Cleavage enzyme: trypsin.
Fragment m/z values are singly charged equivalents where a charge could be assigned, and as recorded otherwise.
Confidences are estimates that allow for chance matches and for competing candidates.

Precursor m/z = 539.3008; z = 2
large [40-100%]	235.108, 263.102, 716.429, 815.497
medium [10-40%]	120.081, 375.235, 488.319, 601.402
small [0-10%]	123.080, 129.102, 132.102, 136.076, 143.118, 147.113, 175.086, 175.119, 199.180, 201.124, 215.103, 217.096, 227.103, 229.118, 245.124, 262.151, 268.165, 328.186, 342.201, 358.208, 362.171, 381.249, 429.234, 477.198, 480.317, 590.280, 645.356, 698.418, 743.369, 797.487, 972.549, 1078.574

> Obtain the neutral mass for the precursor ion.
With 1.00728 as the proton mass, (m/z − 1.00728) × 2 = 1076.587 Da.

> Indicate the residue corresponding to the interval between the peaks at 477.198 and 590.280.
The match is leucine or isoleucine (L/I): gap 113.082, residue mass 113.084.

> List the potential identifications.
DFVDIILSR, probability 99%

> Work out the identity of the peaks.
120.08 is imm F, 175.12 is y1, 201.12 is int. LS, 215.10 is int. VD, 229.12 is int. DI, 235.11 is a2, 245.12 is y2-NH3, 262.15 is y2, 263.10 is b2, 328.19 is int. VDI, 342.20 is int. DII, 358.21 is y3-NH3, 362.17 is b3, 375.24 is y3, 477.20 is b4, 488.32 is y4, 590.28 is b5, 601.40 is y5, 698.42 is y6-H2O, 716.43 is y6, 797.49 is y7-H2O, 815.50 is y7

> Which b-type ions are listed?
b2, b3, b4 and b5.

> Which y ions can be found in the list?
y1, y2, y3, y4, y5, y6 and y7.